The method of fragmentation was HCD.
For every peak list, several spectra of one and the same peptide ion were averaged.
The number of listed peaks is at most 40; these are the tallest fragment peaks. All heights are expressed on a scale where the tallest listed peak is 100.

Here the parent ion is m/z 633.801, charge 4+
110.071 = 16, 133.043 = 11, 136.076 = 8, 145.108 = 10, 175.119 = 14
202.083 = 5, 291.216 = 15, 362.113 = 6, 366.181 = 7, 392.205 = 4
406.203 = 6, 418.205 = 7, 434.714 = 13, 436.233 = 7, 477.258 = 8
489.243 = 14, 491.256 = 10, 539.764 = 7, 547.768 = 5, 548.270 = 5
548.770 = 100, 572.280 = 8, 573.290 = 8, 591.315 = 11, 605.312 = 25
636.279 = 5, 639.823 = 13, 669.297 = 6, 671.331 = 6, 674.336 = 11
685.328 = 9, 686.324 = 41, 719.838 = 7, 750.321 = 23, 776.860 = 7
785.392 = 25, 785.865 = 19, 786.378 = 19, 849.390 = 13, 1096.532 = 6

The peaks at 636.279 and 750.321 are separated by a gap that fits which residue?
They sit 114.042 apart, and that matches asparagine (N) (residue mass 114.043).

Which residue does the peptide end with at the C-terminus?
Arginine, written R.

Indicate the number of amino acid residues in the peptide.
21 residues long.

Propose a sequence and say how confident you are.
(+144.10)-YGAHTHGIDIC(+57.02)SNIVNM(+15.99)ANER
P(correct): 0.99

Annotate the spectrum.
y1 175.119 | y3 418.205 | y4 489.243 | y5 636.279 | y6 750.321 | y7 849.390 | b3 436.233 | b4 573.290 | b5 674.336 | b6++ 406.203 | b7++ 434.714 | b8++ 491.256 | b9 1096.532 | b9++ 548.770 | b9+++ 366.181 | b10++ 605.312 | b11++ 685.328 | b13++ 785.865 | y5-CH4SO 572.280 | y6-CH4SO 686.324 | y7-CH4SO 785.392 | b9-H2O++ 539.764 | b12-H2O++ 719.838 | b13-H2O++ 776.860 | internal SN 202.083 | internal C(+57.02)SN 362.113 | imm. H 110.071 | imm. C(cam) 133.043 | imm. Y 136.076 | cleaved tag 145.108 | b13++ M+1 786.378

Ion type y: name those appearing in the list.
y1, y3, y4, y5, y6 and y7.

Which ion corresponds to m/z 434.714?
Peak at m/z 434.714, assigned b7++: the first 7 residues (YGAHTHG), charge 2+.

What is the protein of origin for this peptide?
Phosphoethanolamine N-methyltransferase (PMT, Q8IDQ9), residues 77 to 97.

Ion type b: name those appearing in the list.
b3, b4, b5, b6, b7, b8, b9, b10, b11 and b13.